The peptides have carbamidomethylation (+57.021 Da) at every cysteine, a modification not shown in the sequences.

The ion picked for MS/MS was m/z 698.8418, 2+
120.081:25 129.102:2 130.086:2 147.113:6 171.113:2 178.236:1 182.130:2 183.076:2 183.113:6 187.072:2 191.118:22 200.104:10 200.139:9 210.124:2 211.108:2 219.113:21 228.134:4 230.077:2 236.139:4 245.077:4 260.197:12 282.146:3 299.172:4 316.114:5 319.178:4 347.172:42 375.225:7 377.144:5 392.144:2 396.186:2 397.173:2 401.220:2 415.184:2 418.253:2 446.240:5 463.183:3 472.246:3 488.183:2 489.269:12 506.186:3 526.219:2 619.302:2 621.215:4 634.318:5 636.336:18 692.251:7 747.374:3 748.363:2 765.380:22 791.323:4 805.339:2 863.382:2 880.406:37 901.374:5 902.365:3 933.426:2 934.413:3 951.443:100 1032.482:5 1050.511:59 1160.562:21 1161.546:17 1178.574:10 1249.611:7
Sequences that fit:
1. FAQVADEFNDLK - 99%
Modified residues: none; Chemical formula: C63H93N15O21; Monoisotopic mass: 1395.6670 Da; Precursor mass error: +1.4 ppm; Explained intensity: 87%; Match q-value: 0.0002; Protein match: Nuclear pore protein (LOC113493212, A0A7E5VEY7); Protein's organism: Trichoplusia ni; Measured neutral mass: 1395.669 Da
Fragment matches: F immonium = 120.081, y1-H2O+ = 129.102, y1-NH3+ = 130.086, y1+ = 147.113, int. VA = 171.113, int. AD = 187.072, a2+ = 191.118, int. AQ = 200.104, int. QV-CO = 200.139, b2+ = 219.113, int. QV = 228.134, int. ND = 230.077, int. DE = 245.077, y2+ = 260.197, int. AQV = 299.172, int. ADE = 316.114, a3+ = 319.178, b3+ = 347.172, y3+ = 375.225, int. FND = 377.144, int. DEF = 392.144, int. VADE = 415.184, b4+ = 446.240, int. ADEF = 463.183, y4-NH3+ = 472.246, y4+ = 489.269, int. DEFN = 506.186, y5+ = 636.336, y6-H2O+ = 747.374, y6+ = 765.380, y7-NH3+ = 863.382, y7+ = 880.406, y8-H2O+ = 933.426, y8-NH3+ = 934.413, y8+ = 951.443, y9+ = 1050.511, y10-H2O+ = 1160.562, y10-NH3+ = 1161.546, y10+ = 1178.574, y11+ = 1249.611

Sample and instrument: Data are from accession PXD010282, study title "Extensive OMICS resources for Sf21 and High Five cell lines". Species listed for the study: Spodoptera frugiperda and Trichoplusia ni. Sample details: strain: High Five; material: cells; extract: tryptic peptides, high pH reversed-phase prefractionated; method: MaxQuant Andromeda peak list, HCD FTMS. Protein cleavage by trypsin. Fragment peaks have been charge-reduced to 1+ wherever their charge could be determined.